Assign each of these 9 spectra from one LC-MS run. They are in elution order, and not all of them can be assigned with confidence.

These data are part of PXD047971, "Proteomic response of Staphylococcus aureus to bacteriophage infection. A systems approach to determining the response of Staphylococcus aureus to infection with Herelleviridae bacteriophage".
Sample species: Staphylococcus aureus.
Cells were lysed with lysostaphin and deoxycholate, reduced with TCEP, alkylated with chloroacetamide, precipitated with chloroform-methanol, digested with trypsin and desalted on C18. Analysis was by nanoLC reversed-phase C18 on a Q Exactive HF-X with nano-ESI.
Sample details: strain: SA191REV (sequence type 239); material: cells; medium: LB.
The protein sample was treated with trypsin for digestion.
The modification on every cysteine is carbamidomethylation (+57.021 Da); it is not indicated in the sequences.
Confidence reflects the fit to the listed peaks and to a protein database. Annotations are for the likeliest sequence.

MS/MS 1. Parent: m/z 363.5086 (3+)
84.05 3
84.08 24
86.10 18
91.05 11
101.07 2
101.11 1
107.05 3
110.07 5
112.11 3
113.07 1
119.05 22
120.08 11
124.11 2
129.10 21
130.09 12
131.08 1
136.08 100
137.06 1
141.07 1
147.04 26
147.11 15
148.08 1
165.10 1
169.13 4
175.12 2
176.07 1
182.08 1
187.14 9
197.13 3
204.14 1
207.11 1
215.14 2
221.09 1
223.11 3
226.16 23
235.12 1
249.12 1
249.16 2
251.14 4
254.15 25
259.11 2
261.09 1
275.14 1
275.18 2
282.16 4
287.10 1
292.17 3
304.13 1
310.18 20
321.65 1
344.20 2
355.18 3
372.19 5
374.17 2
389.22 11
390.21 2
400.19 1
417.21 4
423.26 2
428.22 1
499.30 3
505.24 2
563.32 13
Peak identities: 86.10 imm(L/I) | 120.08 imm(F) | 110.07 imm(H) | 372.19 b3-H2O+ | 84.05 imm(E-H2O) | 175.12 y1+ | 390.21 b3+ | 505.24 y5+ | 259.11 b2-H2O+ | 249.12 a2+ | 321.65 y6++
Assignment: FELGHN[+0.9840]GASR, tentative, 40%
Neutral mass: 1087.504 Da

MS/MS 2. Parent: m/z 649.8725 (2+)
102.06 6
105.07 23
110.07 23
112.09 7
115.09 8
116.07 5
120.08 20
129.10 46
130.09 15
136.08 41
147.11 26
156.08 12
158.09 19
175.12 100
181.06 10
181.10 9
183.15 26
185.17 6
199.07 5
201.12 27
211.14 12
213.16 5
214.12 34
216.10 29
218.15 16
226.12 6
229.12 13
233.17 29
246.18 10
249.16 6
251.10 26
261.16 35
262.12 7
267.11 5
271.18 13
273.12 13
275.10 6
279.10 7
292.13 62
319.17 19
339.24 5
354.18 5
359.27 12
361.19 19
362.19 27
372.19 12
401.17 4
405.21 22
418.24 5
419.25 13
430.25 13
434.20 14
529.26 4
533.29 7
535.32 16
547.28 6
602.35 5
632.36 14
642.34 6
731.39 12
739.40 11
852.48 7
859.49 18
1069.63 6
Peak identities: 129.10 y1-H2O+ | 201.12 a2+ | 147.11 y1+ | 859.49 y8+ | 218.15 y2+ | 535.32 y10++ | 130.09 y1-NH3+ | 229.12 b2+ | 430.25 y8++ | 731.39 y7+ | 1069.63 y10+ | 102.06 imm(E) | 602.35 y6+
Assignment: VEPLKEEAAIAK via the M+1 peak, firm, 99%
Elemental formula: C58H100N14O19; Backbone bonds with an ion: 6 of 11; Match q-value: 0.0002; Neutral mass: 1297.730 Da (M+1 peak); Order taken from the database: V1-E2, P3-L4, E7-I10

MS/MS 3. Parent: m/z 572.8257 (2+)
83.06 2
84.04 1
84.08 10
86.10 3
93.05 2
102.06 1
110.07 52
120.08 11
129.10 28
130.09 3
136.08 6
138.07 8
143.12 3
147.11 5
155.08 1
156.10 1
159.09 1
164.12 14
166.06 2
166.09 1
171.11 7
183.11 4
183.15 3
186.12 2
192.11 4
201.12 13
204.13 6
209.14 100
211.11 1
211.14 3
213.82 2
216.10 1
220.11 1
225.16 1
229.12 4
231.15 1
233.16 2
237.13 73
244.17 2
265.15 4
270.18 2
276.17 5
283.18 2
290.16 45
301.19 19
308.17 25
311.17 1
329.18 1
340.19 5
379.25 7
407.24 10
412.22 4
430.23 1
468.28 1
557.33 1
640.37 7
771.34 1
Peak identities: 129.10 y1-H2O+ | 301.19 y3+ | 201.12 a2+ | 120.08 imm(F) | 84.08 imm(K-NH3) | 640.37 y6+ | 204.13 y2+ | 147.11 y1+ | 229.12 b2+ | 412.22 y4-H2O+ | 130.09 y1-NH3+ | 86.10 imm(L/I) | 283.18 y3-H2O+ | 186.12 y2-H2O+ | 102.06 a1+ | 211.11 b2-H2O+ | 430.23 y4+ | 84.04 imm(E-H2O)
Assignment: EVFKPIEPGK via the M+1 peak, good, 90%
Elemental formula: C54H86N12O15; Backbone bonds with an ion: 6 of 9; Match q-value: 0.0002; Neutral mass: 1143.637 Da (M+1 peak); Order taken from the database: E1-V2, F3-K4, P5-I6

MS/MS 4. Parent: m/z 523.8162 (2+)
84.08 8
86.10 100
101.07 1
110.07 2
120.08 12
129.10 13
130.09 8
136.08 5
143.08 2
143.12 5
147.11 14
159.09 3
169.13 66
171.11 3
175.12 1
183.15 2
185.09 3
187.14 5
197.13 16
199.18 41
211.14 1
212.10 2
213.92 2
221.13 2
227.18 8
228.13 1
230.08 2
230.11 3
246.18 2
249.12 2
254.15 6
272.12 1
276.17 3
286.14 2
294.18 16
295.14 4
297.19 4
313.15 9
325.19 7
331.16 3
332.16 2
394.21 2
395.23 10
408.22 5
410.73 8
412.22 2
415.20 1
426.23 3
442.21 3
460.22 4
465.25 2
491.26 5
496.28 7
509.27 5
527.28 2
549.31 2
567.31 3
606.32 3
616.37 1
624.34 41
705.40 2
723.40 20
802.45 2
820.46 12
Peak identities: 86.10 imm(L/I) | 169.13 internal-PV-CO | 199.18 a2+ | 624.34 y6+ | 723.40 y7+ | 197.13 internal-PV | 294.18 y2+ | 147.11 y1+ | 129.10 y1-H2O+ | 120.08 imm(F) | 820.46 y8+ | 395.23 y3+ | 227.18 b2+ | 130.09 y1-NH3+ | 84.08 imm(K-NH3) | 410.73 y8++ | 325.19 internal-PVGA | 496.28 y4+ | 254.15 internal-PVG | 276.17 y2-H2O+ | 567.31 y5+ | 606.32 y6-H2O+ | 230.11 internal-GAT | 426.23 internal-PVGAT | 331.16 internal-GATT | 212.10 internal-GAT-H2O | 705.40 y7-H2O+ | 183.15 internal-LP-CO | 249.12 internal-TF | 221.13 internal-TF-CO | 549.31 y5-H2O+ | 527.28 internal-PVGATT | 802.45 y8-H2O+ | 228.13 internal-VGA | 211.14 internal-LP
Assignment: ILPVGATTFK, firm, 99%
Elemental formula: C50H83N11O13; Backbone bonds with an ion: 8 of 9; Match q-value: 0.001; Neutral mass: 1045.618 Da; Termini: one end was not made by the enzyme; Order taken from the database: none

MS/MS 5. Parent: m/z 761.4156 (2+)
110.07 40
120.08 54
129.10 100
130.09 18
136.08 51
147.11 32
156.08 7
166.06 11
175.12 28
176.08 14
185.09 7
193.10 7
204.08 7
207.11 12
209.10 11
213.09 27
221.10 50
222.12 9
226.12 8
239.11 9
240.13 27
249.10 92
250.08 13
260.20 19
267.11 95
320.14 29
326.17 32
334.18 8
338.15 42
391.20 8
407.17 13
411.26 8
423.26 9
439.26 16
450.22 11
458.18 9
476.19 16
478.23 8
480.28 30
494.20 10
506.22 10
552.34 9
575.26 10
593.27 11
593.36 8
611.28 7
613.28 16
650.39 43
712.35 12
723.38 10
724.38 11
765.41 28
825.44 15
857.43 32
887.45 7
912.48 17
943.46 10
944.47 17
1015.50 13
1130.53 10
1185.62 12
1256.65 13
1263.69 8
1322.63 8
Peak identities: 129.10 y1-H2O+ | 136.08 imm(Y) | 147.11 y1+ | 240.13 b2-H2O+ | 130.09 y1-NH3+ | 613.28 y5+ | 825.44 y7+ | 712.35 y6+ | 450.22 y4+ | 1263.69 y11+
Assignment: EKPDLIIVYSTDK via the M+1 peak, good, 90%
Elemental formula: C69H113N15O23; Backbone bonds with an ion: 6 of 12; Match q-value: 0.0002; Neutral mass: 1520.817 Da (M+1 peak); Order taken from the database: E1-K2, P3-I6, S10-D12

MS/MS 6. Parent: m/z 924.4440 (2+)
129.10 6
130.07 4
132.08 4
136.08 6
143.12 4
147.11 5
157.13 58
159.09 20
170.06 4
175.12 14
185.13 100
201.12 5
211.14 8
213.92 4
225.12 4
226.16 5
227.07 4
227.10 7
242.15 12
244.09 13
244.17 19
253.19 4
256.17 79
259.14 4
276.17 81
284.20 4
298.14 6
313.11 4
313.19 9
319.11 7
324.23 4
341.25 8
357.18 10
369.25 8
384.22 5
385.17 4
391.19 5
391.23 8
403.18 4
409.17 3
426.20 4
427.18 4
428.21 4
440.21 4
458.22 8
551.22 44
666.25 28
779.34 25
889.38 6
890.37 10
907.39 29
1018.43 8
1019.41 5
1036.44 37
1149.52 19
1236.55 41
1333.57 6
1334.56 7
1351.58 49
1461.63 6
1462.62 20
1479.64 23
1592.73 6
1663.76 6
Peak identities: 185.13 b2+ | 276.17 y2+ | 256.17 b3+ | 157.13 a2+ | 1351.58 y11+ | 551.22 y4+ | 1236.55 y10+ | 1036.44 y8+ | 907.39 y7+ | 666.25 y5+ | 779.34 y6+ | 1479.64 y12+ | 1462.62 y12-NH3+ | 1149.52 y9+ | 175.12 y1+ | 244.09 internal-QD | 242.15 internal-LQ | 357.18 internal-LQD | 890.37 y7-NH3+ | 313.19 internal-ALQ | 341.25 a4+ | 1018.43 y8-H2O+ | 458.22 internal-SLEQ | 369.25 b4+ | 1334.56 y11-NH3+ | 1592.73 y13+ | 1663.76 y14+ | 889.38 y7-H2O+ | 1461.63 y12-H2O+ | 1333.57 y11-H2O+ | 391.19 y3+ | 1019.41 y8-NH3+ | 201.12 internal-SL | 428.21 internal-ALQD | 259.14 y2-NH3+
Assignment: ALALQDSLEQLDCDTR, firm, 99%
Elemental formula: C75H126N22O30S; Backbone bonds with an ion: 14 of 15; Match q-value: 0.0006; Neutral mass: 1846.873 Da; Termini: one end was not made by the enzyme; Order taken from the database: A1-L2

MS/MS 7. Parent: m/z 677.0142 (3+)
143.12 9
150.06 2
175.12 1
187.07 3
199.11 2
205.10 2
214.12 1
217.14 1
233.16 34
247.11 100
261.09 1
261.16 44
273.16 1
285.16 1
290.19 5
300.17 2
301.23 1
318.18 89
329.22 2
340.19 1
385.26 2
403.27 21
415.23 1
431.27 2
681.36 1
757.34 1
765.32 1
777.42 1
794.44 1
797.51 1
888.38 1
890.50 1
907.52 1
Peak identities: 175.12 y1+ | 888.38 y7+ | 757.34 y6+
Assignment: EKDVLTVLEIMNEMAHR via the M+1 peak, tentative, 60%
Neutral mass: 2028.021 Da (M+1 peak)

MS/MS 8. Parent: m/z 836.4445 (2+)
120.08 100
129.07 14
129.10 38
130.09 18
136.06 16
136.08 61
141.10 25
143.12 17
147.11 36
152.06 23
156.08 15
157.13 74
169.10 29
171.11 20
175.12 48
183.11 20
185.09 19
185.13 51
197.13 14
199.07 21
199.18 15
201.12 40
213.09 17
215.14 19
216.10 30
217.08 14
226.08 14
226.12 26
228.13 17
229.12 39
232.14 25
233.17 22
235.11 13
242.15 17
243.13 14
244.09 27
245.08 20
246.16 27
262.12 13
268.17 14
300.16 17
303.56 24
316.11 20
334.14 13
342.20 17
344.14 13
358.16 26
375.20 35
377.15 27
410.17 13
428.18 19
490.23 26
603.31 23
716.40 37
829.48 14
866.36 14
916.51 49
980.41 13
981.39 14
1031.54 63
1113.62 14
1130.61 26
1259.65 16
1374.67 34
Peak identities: 157.13 a2+ | 1031.54 y9+ | 185.13 b2+ | 916.51 y8+ | 175.12 y1+ | 716.40 y6+ | 375.20 y3+ | 1374.67 y12+ | 246.16 y2+ | 490.23 y4+ | 1130.61 y10+ | 358.16 internal-IDE | 603.31 y5+ | 316.11 internal-DEA | 342.20 internal-IID | 1259.65 y11+ | 829.48 y7+ | 344.14 internal-DEV
Assignment: AIIDEVDSILIDEAR, firm, 99%
Elemental formula: C72H122N18O27; Backbone bonds with an ion: 13 of 14; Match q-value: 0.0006; Neutral mass: 1670.874 Da; Termini: one end was not made by the enzyme; Order taken from the database: A1-I2

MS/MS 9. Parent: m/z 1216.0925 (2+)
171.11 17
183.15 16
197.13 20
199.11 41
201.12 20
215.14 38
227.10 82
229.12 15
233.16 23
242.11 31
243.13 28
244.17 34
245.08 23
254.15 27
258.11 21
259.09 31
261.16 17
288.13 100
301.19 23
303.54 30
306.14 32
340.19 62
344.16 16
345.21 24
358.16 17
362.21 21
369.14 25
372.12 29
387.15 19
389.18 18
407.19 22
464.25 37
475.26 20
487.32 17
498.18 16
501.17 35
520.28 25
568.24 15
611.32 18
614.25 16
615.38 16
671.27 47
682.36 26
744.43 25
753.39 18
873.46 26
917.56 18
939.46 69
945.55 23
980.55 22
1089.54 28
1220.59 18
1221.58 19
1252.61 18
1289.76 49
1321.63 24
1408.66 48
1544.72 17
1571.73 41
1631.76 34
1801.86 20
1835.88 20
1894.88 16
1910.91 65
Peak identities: 288.13 b3-H2O+ | 1910.91 y16+ | 340.19 internal-PEI | 1408.66 y12+ | 1571.73 y13+ | 306.14 b3+ | 1089.54 y9+ | 873.46 y7+ | 369.14 internal-EEQ-H2O | 744.43 y6+ | 520.28 b5+ | 1321.63 y11+ | 362.21 internal-TFL | 387.15 internal-EEQ | 1220.59 y10+ | 487.32 y4+ | 615.38 y5+
Assignment: GTFLTPEIYSTMSEEEQNLLK via the M+1 peak, good, 95%
Elemental formula: C107H168N24O38S; Backbone bonds with an ion: 11 of 20; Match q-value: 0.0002; Neutral mass: 2430.170 Da (M+1 peak); Order taken from the database: G1-F3, L4-T5, P6-I8, S13-E14, N18-K21